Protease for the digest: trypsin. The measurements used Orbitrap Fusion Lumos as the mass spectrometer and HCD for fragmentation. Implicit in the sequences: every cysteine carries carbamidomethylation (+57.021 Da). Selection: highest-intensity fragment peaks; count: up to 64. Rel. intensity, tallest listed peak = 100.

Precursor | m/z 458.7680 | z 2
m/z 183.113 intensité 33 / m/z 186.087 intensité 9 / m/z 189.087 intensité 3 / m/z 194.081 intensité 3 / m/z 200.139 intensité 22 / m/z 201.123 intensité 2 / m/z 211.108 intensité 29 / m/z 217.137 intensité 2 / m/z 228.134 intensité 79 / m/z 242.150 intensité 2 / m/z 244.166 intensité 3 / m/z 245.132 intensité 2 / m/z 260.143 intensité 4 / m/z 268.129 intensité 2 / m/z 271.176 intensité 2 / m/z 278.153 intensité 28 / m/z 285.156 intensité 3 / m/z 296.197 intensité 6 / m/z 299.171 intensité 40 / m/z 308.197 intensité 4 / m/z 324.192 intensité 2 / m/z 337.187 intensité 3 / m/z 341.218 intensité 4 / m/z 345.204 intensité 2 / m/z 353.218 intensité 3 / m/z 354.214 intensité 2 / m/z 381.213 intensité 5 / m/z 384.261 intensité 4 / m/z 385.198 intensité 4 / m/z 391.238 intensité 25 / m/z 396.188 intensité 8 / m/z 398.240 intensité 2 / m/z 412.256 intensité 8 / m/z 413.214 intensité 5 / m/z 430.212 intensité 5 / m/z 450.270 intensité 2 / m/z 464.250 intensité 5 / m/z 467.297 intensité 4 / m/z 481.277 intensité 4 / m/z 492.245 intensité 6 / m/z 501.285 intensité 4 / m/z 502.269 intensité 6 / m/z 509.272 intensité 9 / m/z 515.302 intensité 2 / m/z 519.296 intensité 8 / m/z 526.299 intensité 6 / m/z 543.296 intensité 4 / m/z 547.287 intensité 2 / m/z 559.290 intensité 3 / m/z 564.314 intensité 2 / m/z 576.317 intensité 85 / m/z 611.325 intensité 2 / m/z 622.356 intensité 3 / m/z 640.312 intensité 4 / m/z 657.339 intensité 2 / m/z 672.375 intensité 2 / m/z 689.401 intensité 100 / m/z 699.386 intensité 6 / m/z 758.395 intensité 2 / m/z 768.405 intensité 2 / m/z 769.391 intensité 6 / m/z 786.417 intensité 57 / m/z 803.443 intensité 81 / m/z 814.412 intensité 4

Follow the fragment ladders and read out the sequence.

Precursor (2+) at m/z 458.7680: neutral mass 915.521 Da.

y series from the C-terminal end, starting value H2O + H+ (19.018):
y2 278.153: +259.135 = a gap that fits K + M (order open)
y3 391.238: +113.085 = L/I
y4 519.296: +128.058 = Q
y5 576.317: +57.021 = G
y6 689.401: +113.084 = L/I
y7 803.443: +114.042 = N
Final y -> MH+: 113.09 = L/I

b series (read from the N-terminus; start 1.007, a proton):
b2 228.134: +227.127 = a gap that fits A + R, or L/I + N, or Q + V (order open)
b3 341.218: +113.084 = L/I
b4 398.240: +57.022 = G
b5 526.299: +128.059 = Q
Going from the last b ion to the whole peptide (MH+ minus water): 372.22 = a gap that this step does not resolve

The steps fix LNLGQL<gap 259.135>, where a mass stands for residues that they leave open. Mass does not tell L from I, so L stands for either.

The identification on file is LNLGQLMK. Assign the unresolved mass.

259.135: MK, 259.135 by calculation
The whole peptide comes to 915.521 Da, against 915.521 measured.

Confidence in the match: firm, 99%
Peak assignments: internal GQ (186.087); a2 (200.139); b2-NH3 (211.108); internal LM-CO (217.137); b2 (228.134); internal QL (242.150); internal LM (245.132); y2-H2O (260.143); y2 (278.153); internal NLG (285.156); internal LGQ (299.171); b3-NH3 (324.192); b3 (341.218); y6^2 (345.204); b4-NH3 (381.213); y3 (391.238); b4 (398.240); internal LGQL (412.256); internal NLGQ (413.214); internal GQLM (430.212); y4-H2O (501.285); y4-NH3 (502.269); b5-NH3 (509.272); y4 (519.296); b5 (526.299); y5-NH3 (559.290); y5 (576.317); b6-NH3 (622.356); y6-NH3 (672.375); y6 (689.401); y7-NH3 (786.417); y7 (803.443)